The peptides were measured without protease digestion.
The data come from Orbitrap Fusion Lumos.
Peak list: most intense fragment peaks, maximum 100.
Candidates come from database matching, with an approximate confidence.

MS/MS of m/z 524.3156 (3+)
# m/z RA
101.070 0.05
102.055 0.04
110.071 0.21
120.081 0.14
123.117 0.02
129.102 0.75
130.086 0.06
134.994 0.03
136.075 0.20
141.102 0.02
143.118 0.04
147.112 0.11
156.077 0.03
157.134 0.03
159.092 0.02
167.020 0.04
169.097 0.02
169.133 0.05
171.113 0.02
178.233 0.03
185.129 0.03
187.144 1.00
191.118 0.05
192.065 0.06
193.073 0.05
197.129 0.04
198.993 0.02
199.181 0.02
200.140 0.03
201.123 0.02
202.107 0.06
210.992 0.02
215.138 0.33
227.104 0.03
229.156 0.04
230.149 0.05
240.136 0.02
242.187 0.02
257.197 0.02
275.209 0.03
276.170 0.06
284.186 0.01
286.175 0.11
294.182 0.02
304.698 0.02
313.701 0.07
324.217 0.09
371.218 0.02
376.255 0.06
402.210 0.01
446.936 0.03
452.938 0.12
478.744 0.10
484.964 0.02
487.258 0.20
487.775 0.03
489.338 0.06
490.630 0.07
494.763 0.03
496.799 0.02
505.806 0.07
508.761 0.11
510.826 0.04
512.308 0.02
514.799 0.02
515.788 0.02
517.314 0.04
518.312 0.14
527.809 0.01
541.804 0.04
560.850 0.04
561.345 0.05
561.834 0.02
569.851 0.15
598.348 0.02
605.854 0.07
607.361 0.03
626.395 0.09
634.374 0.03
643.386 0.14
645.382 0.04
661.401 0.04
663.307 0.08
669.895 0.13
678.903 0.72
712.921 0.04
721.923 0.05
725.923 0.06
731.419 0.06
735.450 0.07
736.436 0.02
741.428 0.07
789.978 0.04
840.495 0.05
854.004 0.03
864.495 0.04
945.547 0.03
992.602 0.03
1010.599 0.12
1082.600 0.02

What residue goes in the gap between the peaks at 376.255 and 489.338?
The peaks are 113.083 apart, matching leucine or isoleucine (L/I) with residue mass 113.084.

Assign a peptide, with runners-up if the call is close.
1. TLAFKGLVDHLTKK - high, 99%

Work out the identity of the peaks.
110.071 imm. H, 120.081 imm. F, 129.102 y1-18, 130.086 y1-17, 143.118 int GL-28, 147.112 y1, 157.134 int LA-28, 171.113 int GL, 185.129 int LA, 187.144 a2, 197.129 b2-18, 215.138 b2, 230.149 int TK, 257.197 y2-18, 275.209 y2, 276.170 int FK, 286.175 b3, 304.698 y5-18^2, 313.701 y5^2, 371.218 y6^2, 376.255 y3, 452.938 y12^3, 489.338 y4, 490.630 y13^3, 496.799 y9-18^2, 505.806 y9^2, 518.312 p-18^3, 541.804 b10^2, 560.850 y10-18^2, 561.345 b5, 569.851 y10^2, 598.348 b11^2, 626.395 y5, 634.374 y11-18^2, 643.386 y11^2, 669.895 y12-18^2, 678.903 y12^2, 712.921 b13^2, 735.450 y13^2, 741.428 y6, 840.495 y7, 945.547 b9, 992.602 y9-18, 1010.599 y9, 1082.600 b10